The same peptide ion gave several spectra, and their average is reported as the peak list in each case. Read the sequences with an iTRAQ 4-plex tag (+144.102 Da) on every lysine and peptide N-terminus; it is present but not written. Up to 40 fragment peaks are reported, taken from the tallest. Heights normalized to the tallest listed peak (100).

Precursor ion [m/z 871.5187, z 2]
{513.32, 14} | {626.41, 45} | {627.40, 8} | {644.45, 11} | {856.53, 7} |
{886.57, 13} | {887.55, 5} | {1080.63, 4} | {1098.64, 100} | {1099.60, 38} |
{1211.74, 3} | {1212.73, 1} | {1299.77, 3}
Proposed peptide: TVVSIPN(+0.98)GPSALAVK (confidence 60%)
Fragment matches: 1098.64 y10 | 626.41 b5-H2O | 1099.60 y10 M+1 | 513.32 b4-H2O | 886.57 y8 | 644.45 b5 | 627.40 b5-H2O M+1 | 856.53 b7 | 887.55 y8 M+1 | 1211.74 y11 | 1212.73 y11 M+1

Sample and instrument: Sample from Arabidopsis thaliana. Ion dissociation was performed by CID. The fragment scans are low resolution (about ±0.5 m/z).